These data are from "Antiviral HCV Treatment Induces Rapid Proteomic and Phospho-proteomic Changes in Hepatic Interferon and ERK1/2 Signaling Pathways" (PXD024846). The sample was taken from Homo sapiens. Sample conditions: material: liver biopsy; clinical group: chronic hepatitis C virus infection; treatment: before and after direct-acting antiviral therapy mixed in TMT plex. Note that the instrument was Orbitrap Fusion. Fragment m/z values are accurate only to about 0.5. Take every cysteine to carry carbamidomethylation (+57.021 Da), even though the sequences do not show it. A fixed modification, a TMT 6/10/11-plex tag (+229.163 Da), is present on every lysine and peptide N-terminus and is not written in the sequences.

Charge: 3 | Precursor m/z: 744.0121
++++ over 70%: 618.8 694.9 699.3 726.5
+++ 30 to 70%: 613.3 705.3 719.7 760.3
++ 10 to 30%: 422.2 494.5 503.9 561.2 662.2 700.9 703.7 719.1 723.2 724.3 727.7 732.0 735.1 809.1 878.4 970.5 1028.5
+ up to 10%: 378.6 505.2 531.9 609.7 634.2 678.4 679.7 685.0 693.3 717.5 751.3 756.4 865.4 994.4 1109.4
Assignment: SQSSHSYDDST(ph)LPLIDR
Conf.: moderate, 75%
Other contenders: SQSSHSYDDS(ph)TLPLIDR, very weak, 25%
Source protein: Catenin delta-1 (CTNND1, O60716); Location: 859-875
Annotation under the best match: {"b9²⁺": 618.8, "y6": 726.5, "y5": 613.3, "b12-H3PO4²⁺": 760.3, "b11-H3PO4²⁺": 703.7, "b8²⁺ or y14-H2O³⁺": 561.2, "b6²⁺": 422.2, "y6 iso1": 727.7, "b10²⁺": 662.2, "b16²⁺": 1028.5, "b7²⁺": 503.9, "b13-H3PO4²⁺ or b12²⁺": 809.1, "y8": 994.4, "b14-H3PO4²⁺": 865.4, "y9": 1109.4, "y13-H3PO4³⁺": 505.2, "b5²⁺": 378.6, "b5": 756.4}